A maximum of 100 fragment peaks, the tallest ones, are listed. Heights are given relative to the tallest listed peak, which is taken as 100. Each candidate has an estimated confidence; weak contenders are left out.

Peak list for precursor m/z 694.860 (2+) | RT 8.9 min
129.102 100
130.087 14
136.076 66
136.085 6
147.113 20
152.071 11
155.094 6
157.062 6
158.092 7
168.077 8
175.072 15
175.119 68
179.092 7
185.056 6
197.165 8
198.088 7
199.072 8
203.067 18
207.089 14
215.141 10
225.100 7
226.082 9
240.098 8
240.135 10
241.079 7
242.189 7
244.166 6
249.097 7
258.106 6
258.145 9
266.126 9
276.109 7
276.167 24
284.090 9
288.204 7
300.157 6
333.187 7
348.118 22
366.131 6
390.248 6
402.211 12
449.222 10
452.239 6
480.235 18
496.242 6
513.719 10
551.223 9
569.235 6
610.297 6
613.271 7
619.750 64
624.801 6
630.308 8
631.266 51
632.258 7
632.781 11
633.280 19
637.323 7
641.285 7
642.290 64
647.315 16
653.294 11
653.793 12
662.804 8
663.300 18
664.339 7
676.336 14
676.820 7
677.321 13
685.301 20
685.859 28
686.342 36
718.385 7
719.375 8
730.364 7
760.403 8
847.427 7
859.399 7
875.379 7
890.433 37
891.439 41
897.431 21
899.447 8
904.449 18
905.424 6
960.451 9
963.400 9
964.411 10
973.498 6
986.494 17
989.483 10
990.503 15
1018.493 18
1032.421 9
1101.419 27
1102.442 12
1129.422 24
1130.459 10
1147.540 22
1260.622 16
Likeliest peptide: KLENGSITQNER
Conf.: 99%
Formula: C56H97N19O22
Calculated mass: 1387.7056 Da
Intensity explained: 17%
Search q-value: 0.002
Protein: Inositol 1,4,5-trisphosphate-gated calcium channel ITPR2 (Itpr2, Q9Z329)
Peak annotations: y1-NH3 at 158.092, y1 at 175.119, b2 at 242.189, y5 at 647.315, precursor-H2O++ at 685.859, precursor-NH3++ at 686.342, y6 at 760.403, y7 at 847.427, y8 at 904.449, y9 at 1018.493, y10 at 1147.540, y11 at 1260.622

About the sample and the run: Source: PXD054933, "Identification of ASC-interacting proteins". Taxonomy: Mus musculus. Immunoprecipitation-mass spectrometry with an anti-ASC antibody was used to find proteins that interact with ASC during NLRP3 inflammasome stimulation. Wild-type and Asc knockout mouse bone marrow-derived macrophages were stimulated with LPS and ATP. The knockout IP serves as the background control. Sample conditions: material: bone marrow-derived macrophages; genotype: wild type; treatment: LPS plus ATP; dose: LPS 500 ng/mL, ATP 5 mM; extract: anti-ASC immunoprecipitation. Proteins were digested with trypsin. The instrument was Q Exactive HF, and the fragmentation method was HCD.